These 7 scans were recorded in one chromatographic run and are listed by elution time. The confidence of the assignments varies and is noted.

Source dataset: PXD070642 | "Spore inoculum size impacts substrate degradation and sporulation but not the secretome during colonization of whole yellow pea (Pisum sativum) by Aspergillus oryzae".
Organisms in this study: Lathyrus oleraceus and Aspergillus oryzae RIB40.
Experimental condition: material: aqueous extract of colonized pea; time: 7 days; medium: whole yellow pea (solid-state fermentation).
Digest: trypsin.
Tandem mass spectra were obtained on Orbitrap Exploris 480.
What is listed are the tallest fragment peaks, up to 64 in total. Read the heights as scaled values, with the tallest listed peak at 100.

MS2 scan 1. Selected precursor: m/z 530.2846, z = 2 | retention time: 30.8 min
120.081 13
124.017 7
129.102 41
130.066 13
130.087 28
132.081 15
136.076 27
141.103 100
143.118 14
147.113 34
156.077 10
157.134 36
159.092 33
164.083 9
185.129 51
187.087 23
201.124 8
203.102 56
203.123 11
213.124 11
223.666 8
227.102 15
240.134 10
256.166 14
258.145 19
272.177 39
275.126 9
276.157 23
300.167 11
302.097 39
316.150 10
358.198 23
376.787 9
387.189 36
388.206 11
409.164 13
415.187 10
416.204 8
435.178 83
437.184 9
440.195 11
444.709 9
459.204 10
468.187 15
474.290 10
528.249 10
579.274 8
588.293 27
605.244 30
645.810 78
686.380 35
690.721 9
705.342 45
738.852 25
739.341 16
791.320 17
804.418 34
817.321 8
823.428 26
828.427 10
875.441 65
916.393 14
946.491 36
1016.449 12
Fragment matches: y(1) at 147.113; y(7) at 705.342; y(8) at 804.418; y(9) at 875.441; y(10) at 946.491; b(2) at 185.129; b(3) at 256.166; y(1)-H2O at 129.102; y(1)-NH3 at 130.087; a(2) at 157.134; int(AVDE) at 415.187
Peptide: IAAVDESGGLK (prob. 80%)

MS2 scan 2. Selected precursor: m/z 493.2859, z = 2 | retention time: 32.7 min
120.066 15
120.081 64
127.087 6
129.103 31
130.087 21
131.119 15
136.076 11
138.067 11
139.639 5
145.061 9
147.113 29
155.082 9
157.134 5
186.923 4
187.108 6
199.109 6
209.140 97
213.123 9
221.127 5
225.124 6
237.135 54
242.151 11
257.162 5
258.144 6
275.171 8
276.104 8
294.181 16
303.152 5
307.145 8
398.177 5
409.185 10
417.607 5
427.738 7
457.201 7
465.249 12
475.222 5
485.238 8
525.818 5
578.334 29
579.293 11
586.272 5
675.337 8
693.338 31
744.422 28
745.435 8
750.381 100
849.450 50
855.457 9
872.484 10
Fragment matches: y(1) at 147.113; y(2) at 275.171; y(6) at 744.422; y(7) at 872.484; b(2) at 242.151; b(4) at 485.238; y(1)-H2O at 129.103; y(1)-NH3 at 130.087; y(2)-H2O at 257.162; y(2)-NH3 at 258.144; y(7)-NH3 at 855.457; y(7)-H2O++ at 427.738; b(2)-NH3 at 225.124
Peptide: LQENLIQK (prob. 90%)
Likely interfering peptide: HVGDLGNFK, 2+, precursor 493.75. Ions: b(2) at 237.135; y(2) at 294.181; b(4) at 409.185; y(4) at 465.249; y(5) at 578.334; b(6) at 579.293; y(7) at 750.381; y(8) at 849.450

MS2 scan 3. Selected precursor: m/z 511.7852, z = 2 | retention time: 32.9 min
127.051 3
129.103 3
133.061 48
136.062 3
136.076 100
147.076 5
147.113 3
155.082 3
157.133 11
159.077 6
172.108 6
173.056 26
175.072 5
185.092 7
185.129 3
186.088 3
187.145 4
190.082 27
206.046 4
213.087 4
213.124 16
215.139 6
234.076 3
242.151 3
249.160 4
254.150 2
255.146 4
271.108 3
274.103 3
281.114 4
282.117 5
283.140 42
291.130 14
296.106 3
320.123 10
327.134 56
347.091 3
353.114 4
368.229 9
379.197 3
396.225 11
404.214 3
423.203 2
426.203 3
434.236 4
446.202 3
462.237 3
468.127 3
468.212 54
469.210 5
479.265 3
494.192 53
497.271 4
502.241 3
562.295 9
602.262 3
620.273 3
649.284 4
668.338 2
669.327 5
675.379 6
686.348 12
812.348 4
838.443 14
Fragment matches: y(4) at 434.236; y(5) at 562.295; y(6) at 675.379; y(7) at 838.443; b(2) at 185.129; a(2) at 157.133; imm Y at 136.076
Peptide: AIYIQSATR (prob. 40%)

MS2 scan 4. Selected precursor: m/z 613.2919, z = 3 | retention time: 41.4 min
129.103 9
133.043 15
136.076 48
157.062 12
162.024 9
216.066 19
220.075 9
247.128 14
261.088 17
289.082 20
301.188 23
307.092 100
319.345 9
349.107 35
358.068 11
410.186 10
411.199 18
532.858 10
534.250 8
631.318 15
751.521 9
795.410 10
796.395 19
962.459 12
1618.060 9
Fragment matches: -
Peptide: not identified

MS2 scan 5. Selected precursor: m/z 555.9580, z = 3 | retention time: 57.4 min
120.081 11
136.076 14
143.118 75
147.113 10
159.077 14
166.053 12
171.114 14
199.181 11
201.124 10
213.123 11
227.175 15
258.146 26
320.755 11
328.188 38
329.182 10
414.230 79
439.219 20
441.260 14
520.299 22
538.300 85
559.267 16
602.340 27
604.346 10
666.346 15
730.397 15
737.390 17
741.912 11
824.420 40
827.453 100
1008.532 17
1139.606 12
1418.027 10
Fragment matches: y(1) at 147.113; y(3) at 439.219; y(5) at 666.346; y(6) at 737.390; y(7) at 824.420; y(9) at 1008.532; b(2) at 171.114; b(3) at 258.146; b(4) at 329.182; a(2) at 143.118; imm Y at 136.076
Peptide: AVSAVTEALSAQVYEK (prob. 99%)

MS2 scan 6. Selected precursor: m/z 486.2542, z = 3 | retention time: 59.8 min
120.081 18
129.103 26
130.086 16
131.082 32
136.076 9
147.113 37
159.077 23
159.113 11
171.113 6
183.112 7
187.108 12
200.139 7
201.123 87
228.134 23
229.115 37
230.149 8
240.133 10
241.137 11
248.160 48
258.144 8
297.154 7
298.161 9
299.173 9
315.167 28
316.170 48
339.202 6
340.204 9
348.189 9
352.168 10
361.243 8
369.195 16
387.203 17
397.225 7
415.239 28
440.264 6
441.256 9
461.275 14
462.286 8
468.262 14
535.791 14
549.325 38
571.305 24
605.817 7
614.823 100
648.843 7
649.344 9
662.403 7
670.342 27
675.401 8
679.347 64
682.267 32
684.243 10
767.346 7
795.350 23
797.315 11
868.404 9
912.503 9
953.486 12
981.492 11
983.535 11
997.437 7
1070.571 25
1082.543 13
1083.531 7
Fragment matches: -
Peptide: not identified

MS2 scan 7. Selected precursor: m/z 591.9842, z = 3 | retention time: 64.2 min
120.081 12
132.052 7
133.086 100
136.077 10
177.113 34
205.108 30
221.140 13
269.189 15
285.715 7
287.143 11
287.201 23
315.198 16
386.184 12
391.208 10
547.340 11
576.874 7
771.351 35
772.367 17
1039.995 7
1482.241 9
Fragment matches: -
Peptide: unassigned